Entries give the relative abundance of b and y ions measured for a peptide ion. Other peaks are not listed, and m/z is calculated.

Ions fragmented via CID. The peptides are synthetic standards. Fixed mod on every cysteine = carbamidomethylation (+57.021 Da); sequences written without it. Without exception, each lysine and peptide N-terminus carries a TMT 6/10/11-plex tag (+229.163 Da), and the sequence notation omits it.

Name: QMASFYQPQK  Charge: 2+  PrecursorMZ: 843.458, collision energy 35
358.229 (220) b1
376.276 (290) y1
489.269 (170) b2
504.334 (60) y2
520.292 (30) y6²⁺
560.306 (300) b3
601.387 (999) y3
647.338 (190) b4
664.847 (20) y9²⁺
729.446 (130) y4
794.407 (220) b5
892.509 (260) y5
957.470 (310) b6
1039.577 (130) y6
1085.529 (789) b7
1126.609 (260) y7
1197.646 (160) y8
1310.640 (120) b9
1328.687 (170) y9

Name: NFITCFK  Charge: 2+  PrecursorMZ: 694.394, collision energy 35
344.213 (380) b1
376.276 (220) y1
491.282 (699) b2
522.791 (30) y6²⁺
523.344 (270) y2
604.366 (729) b3
683.375 (300) y3
705.413 (160) b4
784.422 (999) y4
865.444 (150) b5
897.507 (519) y5
1012.512 (160) b6
1044.575 (420) y6

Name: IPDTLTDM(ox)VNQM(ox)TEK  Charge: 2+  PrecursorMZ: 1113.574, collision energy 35
343.254 (250) b1
376.276 (125) y1
555.334 (624) b3
606.366 (125) y3
769.466 (125) b5
942.450 (375) y14²⁺
985.540 (999) b7
995.503 (250) y6
1241.607 (375) y8
1671.813 (250) y12
1883.893 (375) y14

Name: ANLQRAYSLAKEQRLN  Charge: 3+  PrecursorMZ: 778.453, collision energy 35
301.207 (20) b1
406.751 (78) b5²⁺
415.250 (78) b2
442.269 (39) b6²⁺
523.801 (39) b7²⁺
528.334 (59) b3
530.305 (274) y4
544.325 (20) y7²⁺
567.317 (39) b8²⁺
600.867 (20) y8²⁺
623.859 (39) b9²⁺
644.383 (98) y9²⁺
656.393 (196) b4
659.347 (98) y5
725.914 (157) y10²⁺
761.433 (294) y11²⁺
812.494 (39) b5
838.006 (255) b11²⁺
839.484 (59) y12²⁺
902.528 (999) b12²⁺
903.513 (940) y13²⁺
960.055 (39) y14²⁺
966.557 (157) b13²⁺
1016.605 (78) y6
1044.608 (235) b14²⁺
1046.594 (39) b7
1087.642 (137) y7
1317.748 (20) b10

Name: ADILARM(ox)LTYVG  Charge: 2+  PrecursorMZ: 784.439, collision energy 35
301.207 (30) b1
416.234 (270) b2
435.274 (30) b6²⁺
508.792 (30) b7²⁺
529.318 (50) b3
552.303 (10) y5
565.334 (50) b8²⁺
615.858 (120) b9²⁺
642.402 (70) b4
697.389 (539) b10²⁺
699.338 (20) y6
713.440 (70) b5
746.923 (999) b11²⁺
855.439 (30) y7
869.541 (30) b6
926.476 (30) y8
1039.560 (40) y9
1129.660 (30) b8
1152.645 (140) y10
1230.708 (20) b9
1267.672 (30) y11
1393.771 (20) b10

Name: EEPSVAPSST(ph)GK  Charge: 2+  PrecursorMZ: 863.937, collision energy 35
359.213 (190) b1
376.276 (150) y1
433.297 (839) y2
488.255 (679) b2
585.308 (50) b3
614.311 (30) y3
620.313 (40) y10²⁺
672.340 (90) b4
684.834 (20) y11²⁺
701.343 (40) y4
771.409 (470) b5
788.375 (260) y5
842.446 (999) b6
885.428 (370) y6
939.498 (40) b7
956.465 (190) y7
1026.531 (40) b8
1055.534 (20) y8
1113.562 (40) b9
1142.566 (200) y9
1239.618 (270) y10
1294.577 (10) b10
1351.598 (50) b11
1368.661 (40) y11

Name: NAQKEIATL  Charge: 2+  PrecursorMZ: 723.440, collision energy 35
344.213 (80) b1
415.250 (50) b2
450.787 (100) b4²⁺
515.308 (999) b5²⁺
543.309 (60) b3
571.850 (699) b6²⁺
607.369 (919) b7²⁺
657.893 (480) b8²⁺
900.567 (20) b4
903.571 (70) y6
1029.609 (30) b5
1031.630 (50) y7
1102.667 (80) y8
1142.693 (20) b6
1213.730 (20) b7